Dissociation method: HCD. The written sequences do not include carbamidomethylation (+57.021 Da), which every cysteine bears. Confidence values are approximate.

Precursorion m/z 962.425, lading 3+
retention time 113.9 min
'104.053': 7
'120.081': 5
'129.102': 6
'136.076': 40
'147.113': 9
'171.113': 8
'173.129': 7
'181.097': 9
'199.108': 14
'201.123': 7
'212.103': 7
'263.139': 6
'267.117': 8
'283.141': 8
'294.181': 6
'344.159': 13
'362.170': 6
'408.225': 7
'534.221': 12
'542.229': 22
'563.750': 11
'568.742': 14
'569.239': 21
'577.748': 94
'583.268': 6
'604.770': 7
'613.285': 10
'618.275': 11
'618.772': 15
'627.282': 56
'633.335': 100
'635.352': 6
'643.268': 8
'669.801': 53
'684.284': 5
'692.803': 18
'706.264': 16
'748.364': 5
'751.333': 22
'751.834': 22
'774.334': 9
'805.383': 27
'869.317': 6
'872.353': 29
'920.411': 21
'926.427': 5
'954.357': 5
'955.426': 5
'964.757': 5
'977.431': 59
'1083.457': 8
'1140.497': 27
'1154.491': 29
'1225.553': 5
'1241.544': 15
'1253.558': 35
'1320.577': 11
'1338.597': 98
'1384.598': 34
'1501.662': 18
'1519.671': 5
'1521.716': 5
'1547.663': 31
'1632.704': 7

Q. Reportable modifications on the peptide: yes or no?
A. Yes. Modification entry: deamidation on N20.

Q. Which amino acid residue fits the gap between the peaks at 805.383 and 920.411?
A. Observed 115.028, residue mass 115.027, matched to asparagine (N) with deamidation.

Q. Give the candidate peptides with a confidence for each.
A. SLGMGHSSDPNAVMYPTYGN[Deamidated]GDPQNFK
Estimated confidence: 0.99

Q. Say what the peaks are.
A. 633.335 is y5 | 1338.597 is y12 | 577.748 is b12(2+) | 977.431 is y9 | 627.282 is b13(2+) | 669.801 is y12(2+) | 136.076 is imm Y | 1253.558 is b13 | 1384.598 is b14 | 1547.663 is b15 | 872.353 is b9 | 1154.491 is b12 | 1140.497 is y10 | 805.383 is y7 | 542.229 is b11(2+) | 751.834 is y13(2+) iso1 | 751.333 is y13(2+) | 920.411 is y8 | 569.239 is b12-17(2+) | 692.803 is b14(2+) | 1501.662 is y13 | 618.772 is b13-17(2+) | 1241.544 is y11 | 199.108 is int(PT) | 568.742 is b12-18(2+) | 344.159 is int(YPT-18) | 534.221 is int(PTYGN[Deamidated]) | 618.275 is b13-18(2+) | 1320.577 is y12-18 | 774.334 is b15(2+) | 147.113 is y1 | 181.097 is int(PT-18) | 171.113 is int(LG) | 1083.457 is b11 | 283.141 is int(PNA) | 104.053 is imm M | 212.103 is int(PN) | 1632.704 is y14 | 408.225 is y3 | 201.123 is b2 | 173.129 is a2 | 129.102 is y1-18 | 583.268 is b6 | 294.181 is y2 | 362.170 is int(YPT) | 748.364 is y6 | 684.284 is b14-17(2+) | 120.081 is imm F | 1519.671 is a15

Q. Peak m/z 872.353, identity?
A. m/z 872.353 is labelled b9, which refers to the first 9 residues (SLGMGHSSD), charge 1+.

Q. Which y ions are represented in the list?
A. y1, y2, y3, y5, y6, y7, y8, y9, y10, y11, y12, y13 and y14.